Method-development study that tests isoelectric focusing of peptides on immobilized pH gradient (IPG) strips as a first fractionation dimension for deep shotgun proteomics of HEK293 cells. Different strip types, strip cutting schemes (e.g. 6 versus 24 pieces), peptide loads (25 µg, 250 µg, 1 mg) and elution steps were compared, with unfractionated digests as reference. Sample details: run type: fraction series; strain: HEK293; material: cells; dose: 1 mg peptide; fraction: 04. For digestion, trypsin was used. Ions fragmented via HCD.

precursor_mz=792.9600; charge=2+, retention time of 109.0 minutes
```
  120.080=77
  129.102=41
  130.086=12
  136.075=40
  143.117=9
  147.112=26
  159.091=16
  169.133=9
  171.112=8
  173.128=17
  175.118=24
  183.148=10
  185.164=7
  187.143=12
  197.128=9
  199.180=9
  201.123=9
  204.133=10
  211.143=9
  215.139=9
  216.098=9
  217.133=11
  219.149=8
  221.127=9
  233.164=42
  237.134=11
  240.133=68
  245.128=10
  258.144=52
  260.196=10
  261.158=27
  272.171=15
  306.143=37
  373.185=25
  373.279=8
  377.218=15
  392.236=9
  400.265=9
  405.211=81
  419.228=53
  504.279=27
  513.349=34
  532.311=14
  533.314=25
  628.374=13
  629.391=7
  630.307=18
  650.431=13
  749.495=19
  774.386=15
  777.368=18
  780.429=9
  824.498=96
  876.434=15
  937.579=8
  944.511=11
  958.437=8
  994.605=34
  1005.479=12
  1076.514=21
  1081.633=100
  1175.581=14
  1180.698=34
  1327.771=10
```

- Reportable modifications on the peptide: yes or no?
  Yes, record carbamylation on the N-terminus.

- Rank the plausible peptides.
    [+43.0058]-TLFVSGLPVDIKPR - 99%

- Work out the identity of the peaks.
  {"120.080": "imm F", "143.117": "int(GL-28)", "169.133": "int(PV-28)", "171.112": "int(GL)", "175.118": "y1", "183.148": "int(LP-28)", "197.128": "int(PV)", "211.143": "int(LP)", "233.164": "int(LF-28)", "240.133": "b2-18", "258.144": "b2", "261.158": "int(LF)", "272.171": "y2", "377.218": "a3", "400.265": "y3", "405.211": "b3", "504.279": "b4", "513.349": "y4", "532.311": "y10-18(2+)", "628.374": "y5", "824.498": "y7", "937.579": "y8", "994.605": "y9", "1081.633": "y10", "1180.698": "y11", "1327.771": "y12"}

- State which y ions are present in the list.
  y1, y2, y3, y4, y5, y7, y8, y9, y10, y11 and y12.

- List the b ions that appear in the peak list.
  b2, b3 and b4.